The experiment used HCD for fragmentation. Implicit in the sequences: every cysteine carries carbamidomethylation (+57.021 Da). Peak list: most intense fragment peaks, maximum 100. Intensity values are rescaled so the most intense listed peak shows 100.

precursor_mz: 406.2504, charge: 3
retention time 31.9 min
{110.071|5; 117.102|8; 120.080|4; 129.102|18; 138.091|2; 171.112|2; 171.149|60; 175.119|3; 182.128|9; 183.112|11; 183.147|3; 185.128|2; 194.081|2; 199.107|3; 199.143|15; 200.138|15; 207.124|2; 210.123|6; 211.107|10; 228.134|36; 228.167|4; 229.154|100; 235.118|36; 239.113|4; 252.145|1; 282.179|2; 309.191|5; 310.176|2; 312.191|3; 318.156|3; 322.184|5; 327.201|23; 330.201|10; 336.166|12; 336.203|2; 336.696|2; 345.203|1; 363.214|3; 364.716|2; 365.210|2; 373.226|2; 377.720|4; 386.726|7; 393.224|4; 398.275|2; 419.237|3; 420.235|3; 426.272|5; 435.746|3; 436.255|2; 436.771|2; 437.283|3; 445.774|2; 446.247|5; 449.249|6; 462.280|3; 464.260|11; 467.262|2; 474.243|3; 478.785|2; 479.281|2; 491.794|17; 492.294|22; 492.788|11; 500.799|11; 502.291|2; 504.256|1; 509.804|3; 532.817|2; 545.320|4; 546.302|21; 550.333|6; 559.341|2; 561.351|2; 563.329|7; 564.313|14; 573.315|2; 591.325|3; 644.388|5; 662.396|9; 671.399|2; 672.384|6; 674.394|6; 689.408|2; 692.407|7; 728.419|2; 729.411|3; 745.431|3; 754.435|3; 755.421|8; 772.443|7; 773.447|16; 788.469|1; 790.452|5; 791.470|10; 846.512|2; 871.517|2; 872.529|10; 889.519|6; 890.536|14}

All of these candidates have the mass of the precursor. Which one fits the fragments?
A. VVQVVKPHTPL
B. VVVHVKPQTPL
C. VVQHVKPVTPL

Answer A: VVQVVKPHTPL.

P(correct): 99%
Peak assignments: [(110.071, "imm. H"), (171.112, "internal TP-CO"), (171.149, "a2"), (199.107, "internal TP"), (199.143, "b2"), (200.138, "internal VQ-CO"), (207.124, "internal PH-CO"), (228.134, "internal VQ"), (229.154, "y2"), (235.118, "internal PH"), (239.113, "internal HT"), (309.191, "b3-H2O"), (310.176, "b3-NH3"), (312.191, "y3-H2O"), (318.156, "internal PHT-H2O"), (327.201, "b3"), (330.201, "y3"), (336.166, "internal PHT"), (363.214, "internal KPH"), (373.226, "y10^3+"), (398.275, "a4"), (426.272, "b4"), (436.771, "y8-H2O^2+"), (445.774, "y8^2+"), (449.249, "y4-H2O"), (462.280, "internal VKPH"), (464.260, "internal KPHT"), (467.262, "y4"), (500.799, "y9-H2O^2+"), (509.804, "y9^2+"), (546.302, "y5-H2O"), (550.333, "y10-H2O^2+"), (559.341, "y10^2+"), (564.313, "y5"), (674.394, "y6-H2O"), (692.407, "y6"), (791.470, "y7"), (872.529, "y8-H2O"), (890.536, "y8")]